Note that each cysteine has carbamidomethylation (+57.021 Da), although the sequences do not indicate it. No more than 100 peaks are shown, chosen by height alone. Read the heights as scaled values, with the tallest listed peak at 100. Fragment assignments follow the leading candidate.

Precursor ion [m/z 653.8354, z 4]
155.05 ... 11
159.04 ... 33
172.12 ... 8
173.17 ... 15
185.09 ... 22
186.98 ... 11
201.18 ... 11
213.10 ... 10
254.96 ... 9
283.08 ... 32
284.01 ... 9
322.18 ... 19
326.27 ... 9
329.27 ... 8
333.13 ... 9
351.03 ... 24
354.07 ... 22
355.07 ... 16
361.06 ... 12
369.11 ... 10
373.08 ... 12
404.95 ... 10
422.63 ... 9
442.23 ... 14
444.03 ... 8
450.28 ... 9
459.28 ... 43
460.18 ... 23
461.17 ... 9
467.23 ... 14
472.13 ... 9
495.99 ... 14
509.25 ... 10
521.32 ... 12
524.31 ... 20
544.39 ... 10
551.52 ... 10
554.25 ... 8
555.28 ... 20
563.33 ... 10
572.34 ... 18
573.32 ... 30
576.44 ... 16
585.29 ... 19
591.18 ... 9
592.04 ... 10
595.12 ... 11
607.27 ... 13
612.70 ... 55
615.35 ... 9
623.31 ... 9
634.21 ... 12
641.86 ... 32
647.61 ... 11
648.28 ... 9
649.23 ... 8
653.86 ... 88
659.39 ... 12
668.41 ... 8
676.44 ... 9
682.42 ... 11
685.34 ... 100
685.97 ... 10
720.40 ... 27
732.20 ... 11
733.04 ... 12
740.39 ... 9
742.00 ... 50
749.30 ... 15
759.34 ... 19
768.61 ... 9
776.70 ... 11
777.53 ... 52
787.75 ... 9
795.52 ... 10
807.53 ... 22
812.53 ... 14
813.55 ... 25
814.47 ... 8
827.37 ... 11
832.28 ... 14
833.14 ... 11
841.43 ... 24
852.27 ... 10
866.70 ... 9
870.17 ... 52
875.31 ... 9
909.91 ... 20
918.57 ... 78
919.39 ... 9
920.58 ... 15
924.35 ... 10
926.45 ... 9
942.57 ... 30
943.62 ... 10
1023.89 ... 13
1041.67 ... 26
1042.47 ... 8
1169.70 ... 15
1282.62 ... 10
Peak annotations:
185.09 → y1
322.18 → y2
459.28 → y3
572.34 → y4
813.55 → y6
942.57 → y7
1041.67 → y8
1169.70 → y9
641.86 → y10²⁺
742.00 → y12²⁺
841.43 → y14²⁺
870.17 → y15²⁺
918.57 → y16²⁺
612.70 → y16³⁺
442.23 → y3-NH3
668.41 → y5-NH3
795.52 → y6-H2O
213.10 → b2-H2O
573.32 → b5-H2O
759.34 → b6-H2O
563.33 → a5
685.34 → y11²⁺ or y5
777.53 → y13²⁺ or b14-H2O²⁺
159.04 → W immonium
814.47 → y6 isotope
943.62 → y7 isotope
Shortlist:
* ETCSLWPGQALSLQVEQLLHHR[Label:13C(6)15N(4)]	near certain
Calculated mass: 2611.3205 Da | Explained intensity: 45% | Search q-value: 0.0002 | Protein match: Spermidine synthase (SRM, P19623) | Protein's organism: Homo sapiens

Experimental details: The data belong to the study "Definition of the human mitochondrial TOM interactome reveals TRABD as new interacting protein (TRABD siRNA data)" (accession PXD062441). The sample is from Homo sapiens. Sample conditions: strain: HEK293 Flp-In T-REx; material: whole cell lysate; medium: SILAC DMEM high glucose with 10% dialyzed FBS; time: 72 h after siRNA transfection; silac mix: TRABD siRNA versus non-targeting siRNA. The protein sample was treated with trypsin for digestion. Fragmentation was carried out by HCD, with Orbitrap Ascend as the instrument. Fragment m/z values are accurate only to about 0.5.